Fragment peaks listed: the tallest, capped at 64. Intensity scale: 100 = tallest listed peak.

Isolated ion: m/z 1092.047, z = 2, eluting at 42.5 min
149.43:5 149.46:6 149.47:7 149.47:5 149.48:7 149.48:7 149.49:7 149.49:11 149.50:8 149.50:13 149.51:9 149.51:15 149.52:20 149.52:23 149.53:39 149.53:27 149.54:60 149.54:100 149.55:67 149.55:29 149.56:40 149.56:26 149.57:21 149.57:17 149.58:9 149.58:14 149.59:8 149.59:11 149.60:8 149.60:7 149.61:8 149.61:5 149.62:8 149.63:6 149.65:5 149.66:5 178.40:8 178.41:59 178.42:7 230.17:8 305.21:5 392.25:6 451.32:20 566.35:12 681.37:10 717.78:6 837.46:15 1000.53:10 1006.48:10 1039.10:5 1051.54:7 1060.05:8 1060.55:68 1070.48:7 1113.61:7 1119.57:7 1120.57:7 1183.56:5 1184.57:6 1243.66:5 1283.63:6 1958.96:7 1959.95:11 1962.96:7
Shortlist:
  [TMTpro]-SC[Carbamidomethyl]M[Oxidation]ELELYGVDDK[TMTpro] 0.90
Modifications: a TMTpro tag on the N-terminus, carbamidomethylation on C2, oxidation on M3 and a TMTpro tag on K13 | Molecular formula: C81[13C]14H153N17[15N]4O32S2 | Share of listed intensity explained: 14% | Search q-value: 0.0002 | From protein: Tubulin-folding cofactor B (TBCB, Q99426) | Position in protein: 50-62 | Organism: Homo sapiens | Observed mass: 2182.079 Da | Cleavage: one end was not made by the enzyme | Stretches of unproven order: C2-E6, G9-V10
Ion assignments: 305.21 -> cleaved tag, 392.25 -> b1, 451.32 -> y1, 566.35 -> y2, 681.37 -> y3, 837.46 -> y5, 1000.53 -> y6, 1006.48 -> b6-CH4SO, 1060.05 -> prec-CH4SO²⁺, 1070.48 -> b6, 1113.61 -> y7, 1119.57 -> b7-CH4SO, 1120.57 -> b7-CH4SO+i, 1183.56 -> b7, 1184.57 -> b7+i

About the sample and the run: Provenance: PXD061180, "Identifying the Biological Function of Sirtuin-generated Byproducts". The material is from Homo sapiens. Recorded for this sample: strain: HCT116; material: cell lysate; extract: soluble fraction after 48-58 °C heat gradient; multiplexed treatments: water control, O-acetyl-ADP-ribose, ADP-ribose, nicotinamide, NAD, AMP (1 mM each). Digest: trypsin. MS/MS on Orbitrap Fusion Lumos, fragmentation by HCD.